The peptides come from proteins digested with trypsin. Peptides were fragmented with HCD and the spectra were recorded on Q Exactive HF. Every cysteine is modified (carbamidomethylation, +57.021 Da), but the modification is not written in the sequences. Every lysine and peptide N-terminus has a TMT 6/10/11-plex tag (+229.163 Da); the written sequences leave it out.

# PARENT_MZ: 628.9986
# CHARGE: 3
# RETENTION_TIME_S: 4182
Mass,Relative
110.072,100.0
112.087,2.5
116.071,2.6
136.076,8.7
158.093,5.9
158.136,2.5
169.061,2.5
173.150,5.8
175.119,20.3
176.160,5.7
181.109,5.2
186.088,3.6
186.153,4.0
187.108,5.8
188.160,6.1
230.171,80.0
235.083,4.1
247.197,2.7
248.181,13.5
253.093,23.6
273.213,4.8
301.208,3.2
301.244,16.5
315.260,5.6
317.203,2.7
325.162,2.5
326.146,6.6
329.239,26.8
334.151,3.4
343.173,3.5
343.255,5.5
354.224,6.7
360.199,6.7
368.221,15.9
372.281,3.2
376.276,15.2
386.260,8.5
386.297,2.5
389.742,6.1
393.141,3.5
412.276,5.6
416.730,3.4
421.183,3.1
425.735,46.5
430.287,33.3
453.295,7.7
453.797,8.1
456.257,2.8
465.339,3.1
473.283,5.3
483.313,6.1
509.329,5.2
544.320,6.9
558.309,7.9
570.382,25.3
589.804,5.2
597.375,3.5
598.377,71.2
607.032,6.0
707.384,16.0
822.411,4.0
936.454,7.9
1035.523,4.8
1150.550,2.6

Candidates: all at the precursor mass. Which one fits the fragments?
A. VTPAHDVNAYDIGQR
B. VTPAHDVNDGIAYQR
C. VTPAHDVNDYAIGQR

C, that is, VTPAHDVNDYAIGQR. b and y ions matched in the spectrum: 12 for A, 12 for B and 15 for C.

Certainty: 99%
Explained peaks: 175.119 = y1 +R, 360.199 = y3 +GQ, 473.283 = y4 +I, 544.320 = y5 +A, 707.384 = y6 +Y, 822.411 = y7 +D, 936.454 = y8 +N, 1035.523 = y9 +V, 1150.550 = y10 +D, 329.239 = b1 +V, 430.287 = b2 +T, 598.377 = b4 +PA, 368.221 = b5^2+ +H, 425.735 = b6^2+ +D, 589.804 = b9^2+ +VND, 158.093 = y1-NH3, 343.173 = y3-NH3, 456.257 = y4-NH3, 412.276 = b2-H2O, 509.329 = b3-H2O, 416.730 = b6-H2O^2+, 301.244 = a1, 570.382 = a4, 186.088 = internal GQ, 253.093 = internal HD, 393.141 = internal NDY, 421.183 = internal PAHD, 110.072 = imm H, 112.087 = imm R-NH3, 136.076 = imm Y, 230.171 = whole tag